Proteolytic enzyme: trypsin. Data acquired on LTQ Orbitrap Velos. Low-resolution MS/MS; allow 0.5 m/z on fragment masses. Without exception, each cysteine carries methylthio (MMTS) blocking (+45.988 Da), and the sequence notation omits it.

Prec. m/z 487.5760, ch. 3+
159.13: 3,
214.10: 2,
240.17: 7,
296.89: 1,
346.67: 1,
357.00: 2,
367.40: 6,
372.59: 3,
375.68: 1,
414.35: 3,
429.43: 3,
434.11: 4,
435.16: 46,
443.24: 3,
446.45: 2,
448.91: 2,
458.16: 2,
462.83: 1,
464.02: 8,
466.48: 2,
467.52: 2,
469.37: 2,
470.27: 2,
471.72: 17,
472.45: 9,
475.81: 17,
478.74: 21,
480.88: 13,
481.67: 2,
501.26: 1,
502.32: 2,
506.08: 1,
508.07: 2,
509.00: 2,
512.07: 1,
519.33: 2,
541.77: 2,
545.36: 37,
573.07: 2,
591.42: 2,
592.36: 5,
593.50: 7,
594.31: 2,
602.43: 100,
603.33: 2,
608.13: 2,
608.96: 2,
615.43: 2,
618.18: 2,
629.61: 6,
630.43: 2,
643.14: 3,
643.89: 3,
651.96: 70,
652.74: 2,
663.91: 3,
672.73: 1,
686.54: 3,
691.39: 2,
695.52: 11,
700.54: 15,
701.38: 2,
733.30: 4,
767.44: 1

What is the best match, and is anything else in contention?
ASVNFDDTVHSIR [99%]

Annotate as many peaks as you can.
414.35: y7++ | 471.72: y8++ +D | 545.36: y9++ +F | 602.43: y10++ +N | 651.96: y11++ +V | 435.16: y11+++ | 695.52: y12++ +S | 464.02: y12+++ | 159.13: b2+ +AS | 240.17: b3-H2O+